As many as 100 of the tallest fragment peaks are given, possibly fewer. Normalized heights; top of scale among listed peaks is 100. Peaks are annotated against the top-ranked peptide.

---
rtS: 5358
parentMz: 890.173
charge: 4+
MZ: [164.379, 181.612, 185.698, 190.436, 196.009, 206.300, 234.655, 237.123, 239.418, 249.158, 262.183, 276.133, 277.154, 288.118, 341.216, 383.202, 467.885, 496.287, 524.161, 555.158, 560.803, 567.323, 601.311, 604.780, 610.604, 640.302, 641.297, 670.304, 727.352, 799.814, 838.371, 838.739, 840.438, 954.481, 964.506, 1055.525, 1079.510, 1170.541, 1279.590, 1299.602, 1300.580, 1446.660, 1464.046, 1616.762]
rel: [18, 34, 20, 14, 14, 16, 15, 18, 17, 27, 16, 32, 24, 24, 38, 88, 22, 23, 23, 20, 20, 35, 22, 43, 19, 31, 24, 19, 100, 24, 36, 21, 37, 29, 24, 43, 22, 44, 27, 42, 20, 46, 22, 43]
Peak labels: nothing assigned
Best hit: unidentified
Precursor neutral mass: 3556.663 Da

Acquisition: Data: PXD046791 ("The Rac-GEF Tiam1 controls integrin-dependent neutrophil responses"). This sample is of Mus musculus origin. The study asks how the Rac-GEF Tiam1 controls neutrophil adhesion, migration and effector responses. Proteins binding nucleotide-free GST-Rac1-G15A were pulled down from fMLP-stimulated wild type and Tiam1 knockout mouse neutrophils and identified by mass spectrometry. Sample conditions: material: neutrophils; treatment: fMLP; bait GST-Rac1-G15A; extract: GST-Rac1-G15A pull-down, high-pH reversed-phase fractions. Cleavage enzyme: trypsin. Instrument used: Orbitrap Fusion Lumos. Fragmentation used: HCD.